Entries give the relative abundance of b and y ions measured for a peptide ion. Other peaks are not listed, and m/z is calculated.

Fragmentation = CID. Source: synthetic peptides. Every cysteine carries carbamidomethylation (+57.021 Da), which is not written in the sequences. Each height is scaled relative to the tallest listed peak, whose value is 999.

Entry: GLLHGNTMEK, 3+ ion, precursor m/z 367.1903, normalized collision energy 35
138.581 | 1 "y2++"
147.113 | 2 "y1"
171.113 | 103 "b2"
204.102 | 2 "y3++"
211.132 | 1 "b4++"
254.625 | 8 "y4++"
276.155 | 11 "y2"
284.197 | 3 "b3"
296.664 | 3 "b6++"
311.647 | 1 "y5++"
340.158 | 2 "y6++"
347.188 | 7 "b7++"
407.196 | 17 "y3"
408.687 | 26 "y7++"
412.708 | 4 "b8++"
421.256 | 3 "b4"
465.229 | 999 "y8++"
477.229 | 3 "b9++"
478.277 | 1 "b5"
508.244 | 9 "y4"
521.771 | 3 "y9++"
592.320 | 5 "b6"
622.286 | 1 "y5"
679.308 | 11 "y6"
693.368 | 2 "b7"
824.408 | 1 "b8"

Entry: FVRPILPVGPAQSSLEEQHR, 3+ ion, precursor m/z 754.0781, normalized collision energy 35
220.622 | 4 "y3++"
247.144 | 10 "b2"
285.143 | 13 "y4++"
307.195 | 6 "b5++"
312.178 | 73 "y2"
349.664 | 16 "y5++"
363.737 | 11 "b6++"
403.245 | 143 "b3"
406.206 | 28 "y6++"
412.263 | 132 "b7++"
440.236 | 160 "y3"
449.723 | 55 "y7++"
461.797 | 14 "b8++"
490.308 | 89 "b9++"
493.239 | 94 "y8++"
500.298 | 23 "b4"
538.834 | 131 "b10++"
557.268 | 99 "y9++"
569.279 | 297 "y4"
574.353 | 78 "b11++"
592.786 | 30 "y10++"
613.382 | 97 "b5"
638.382 | 186 "b12++"
641.313 | 587 "y11++"
669.823 | 798 "y12++"
681.898 | 181 "b13++"
698.322 | 559 "y5"
719.358 | 79 "y13++"
725.414 | 207 "b14++"
726.466 | 999 "b6"
767.884 | 210 "y14++"
781.956 | 80 "b15++"
811.406 | 300 "y6"
823.519 | 37 "b7"
824.426 | 115 "y15++"
846.478 | 165 "b16++"
898.438 | 468 "y7"
910.999 | 109 "b17++"
922.587 | 868 "b8"
929.495 | 293 "y17++"
975.028 | 106 "b18++"
979.609 | 732 "b9"
985.470 | 825 "y8"
1007.545 | 34 "y18++"
1043.558 | 263 "b19++"
1076.661 | 11 "b10"
1113.528 | 233 "y9"
1147.699 | 207 "b11"
1184.565 | 64 "y10"
1275.757 | 79 "b12"
1281.618 | 75 "y11"
1338.640 | 74 "y12"
1362.789 | 32 "b13"
1437.708 | 15 "y13"
1449.821 | 18 "b14"
1534.761 | 11 "y14"
1562.905 | 5 "b15"
1647.845 | 1 "y15"
1691.948 | 6 "b16"
1820.990 | 1 "b17"
1857.982 | 2 "y17"
1949.049 | 2 "b18"

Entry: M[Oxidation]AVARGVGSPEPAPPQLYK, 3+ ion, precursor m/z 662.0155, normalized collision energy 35
212.134 | 1 "y3++"
219.080 | 27 "b2"
276.163 | 3 "y4++"
301.658 | 5 "b6++"
310.176 | 20 "y2"
318.148 | 58 "b3"
351.192 | 16 "b7++"
373.216 | 176 "y6++"
379.703 | 15 "b8++"
389.185 | 12 "b4"
423.219 | 79 "b9++"
423.260 | 79 "y3"
457.261 | 967 "y8++"
471.745 | 61 "b10++"
521.782 | 14 "y9++"
536.266 | 766 "b11++"
545.286 | 26 "b5"
551.319 | 8 "y4"
570.308 | 801 "y10++"
584.793 | 76 "b12++"
602.308 | 20 "b6"
613.824 | 74 "y11++"
620.311 | 323 "b13++"
642.335 | 100 "y12++"
648.372 | 38 "y5"
668.838 | 3 "b14++"
701.376 | 143 "b7"
717.364 | 9 "b15++"
720.380 | 8 "y14++"
745.424 | 589 "y6"
758.398 | 74 "b8"
781.393 | 26 "b16++"
798.431 | 29 "y15++"
816.461 | 65 "y7"
833.949 | 245 "y16++"
837.935 | 57 "b17++"
845.430 | 728 "b9"
883.483 | 156 "y17++"
913.514 | 999 "y8"
919.002 | 21 "y18++"
942.483 | 7 "b10"
1042.557 | 40 "y9"
1071.525 | 560 "b11"
1139.609 | 51 "y10"
1168.578 | 1 "b12"
1226.642 | 3 "y11"
1239.615 | 24 "b13"
1283.663 | 7 "y12"
1765.960 | 1 "y17"

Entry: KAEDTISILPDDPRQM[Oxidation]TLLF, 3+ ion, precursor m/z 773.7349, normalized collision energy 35
273.132 | 1 "b5++"
279.170 | 51 "y2"
329.182 | 3 "b3"
373.190 | 4 "b7++"
392.254 | 5 "y3"
429.732 | 15 "b8++"
444.209 | 5 "b4"
462.752 | 4 "y7++"
486.274 | 78 "b9++"
493.302 | 8 "y4"
511.279 | 23 "y8++"
534.800 | 3 "b10++"
545.257 | 4 "b5"
568.792 | 4 "y9++"
592.314 | 54 "b11++"
626.306 | 9 "y10++"
640.337 | 8 "y5"
649.827 | 16 "b12++"
658.341 | 31 "b6"
674.832 | 300 "y11++"
698.354 | 9 "b13++"
731.374 | 108 "y12++"
745.373 | 24 "b7"
768.396 | 1 "y6"
787.916 | 12 "y13++"
831.432 | 16 "y14++"
840.434 | 24 "b15++"
858.457 | 120 "b8"
887.974 | 3 "y15++"
913.951 | 57 "b16++"
924.497 | 5 "y7"
938.498 | 3 "y16++"
964.475 | 124 "b17++"
971.541 | 221 "b9"
996.011 | 3 "y17++"
1021.017 | 999 "b18++"
1021.550 | 999 "y8"
1060.533 | 4 "y18++"
1068.594 | 22 "b10"
1077.559 | 602 "b19++"
1096.051 | 6 "y19++"
1136.577 | 13 "y9"
1183.620 | 23 "b11"
1251.604 | 4 "y10"
1298.647 | 23 "b12"
1348.657 | 49 "y11"
1461.741 | 1 "y12"
1574.825 | 1 "y13"
1774.941 | 1 "y15"

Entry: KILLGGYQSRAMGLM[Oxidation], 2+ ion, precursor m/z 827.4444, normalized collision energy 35
242.186 | 11 "b2"
336.159 | 38 "y3"
355.270 | 49 "b3"
373.234 | 13 "b7++"
391.188 | 13 "y7++"
437.263 | 20 "b8++"
455.218 | 26 "y8++"
467.199 | 42 "y4"
468.354 | 52 "b4"
525.376 | 40 "b5"
536.749 | 7 "y9++"
538.236 | 41 "y5"
558.830 | 41 "b10++"
565.260 | 64 "y10++"
582.397 | 44 "b6"
594.348 | 16 "b11++"
650.313 | 56 "y12++"
688.379 | 149 "b13++"
694.337 | 42 "y6"
706.855 | 115 "y13++"
744.921 | 593 "b14++"
745.461 | 999 "b7"
763.397 | 258 "y14++"
781.370 | 133 "y7"
873.519 | 62 "b8"
909.428 | 97 "y8"
960.551 | 50 "b9"
1072.491 | 93 "y9"
1116.652 | 58 "b10"
1129.513 | 194 "y10"
1186.534 | 412 "y11"
1187.690 | 191 "b11"
1299.618 | 206 "y12"
1318.730 | 105 "b12"
1375.751 | 30 "b13"
1412.703 | 134 "y13"
1488.836 | 60 "b14"
1525.786 | 36 "y14"

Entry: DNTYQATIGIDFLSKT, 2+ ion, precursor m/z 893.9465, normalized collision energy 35
331.125 | 52 "b3"
335.193 | 129 "y3"
448.277 | 130 "y4"
494.188 | 64 "b4"
497.284 | 9 "y9++"
583.327 | 11 "y11++"
595.345 | 204 "y5"
622.247 | 92 "b5"
693.284 | 241 "b6"
710.372 | 641 "y6"
728.888 | 83 "y13++"
779.412 | 115 "y14++"
794.332 | 176 "b7"
823.456 | 211 "y7"
834.417 | 396 "b15++"
836.433 | 46 "y15++"
880.477 | 999 "y8"
907.416 | 238 "b8"
964.437 | 109 "b9"
993.562 | 349 "y9"
1077.521 | 387 "b10"
1094.609 | 490 "y10"
1165.646 | 419 "y11"
1192.548 | 66 "b11"
1293.705 | 305 "y12"
1339.616 | 106 "b12"
1452.701 | 203 "b13"
1456.768 | 75 "y13"
1539.733 | 136 "b14"
1557.816 | 19 "y14"
1671.859 | 1 "y15"